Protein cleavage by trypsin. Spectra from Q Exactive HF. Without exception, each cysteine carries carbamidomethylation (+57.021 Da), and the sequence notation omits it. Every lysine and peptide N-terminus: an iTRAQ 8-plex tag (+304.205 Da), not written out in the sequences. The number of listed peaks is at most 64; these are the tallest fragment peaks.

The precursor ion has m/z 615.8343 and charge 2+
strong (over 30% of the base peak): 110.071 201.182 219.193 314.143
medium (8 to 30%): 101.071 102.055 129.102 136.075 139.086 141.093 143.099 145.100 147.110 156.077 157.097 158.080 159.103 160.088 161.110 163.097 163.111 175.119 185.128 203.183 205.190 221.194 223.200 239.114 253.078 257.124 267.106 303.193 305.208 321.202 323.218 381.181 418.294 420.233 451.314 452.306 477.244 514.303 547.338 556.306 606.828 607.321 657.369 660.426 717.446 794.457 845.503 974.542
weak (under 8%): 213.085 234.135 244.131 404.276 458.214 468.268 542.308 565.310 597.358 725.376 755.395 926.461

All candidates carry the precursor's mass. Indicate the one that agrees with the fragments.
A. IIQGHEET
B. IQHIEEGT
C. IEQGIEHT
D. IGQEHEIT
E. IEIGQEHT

Candidate E, IEIGQEHT. b and y ions matched to peaks: 2 for A, 2 for B, 6 for C, 2 for D and 8 for E.

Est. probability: 99%
Annotated peaks: 110.071 [Imm-H], 547.338 [b2], 418.294 [b1], 257.124 [y2], 239.114 [y2-H2O], 974.542 [b6], 606.828 [precursor-H2O 2+], 660.426 [b3], 845.503 [b5], 101.071 [Imm-Q], 607.321 [precursor-NH3 2+], 556.306 [b7 2+], 102.055 [y1-H2O], 717.446 [b4]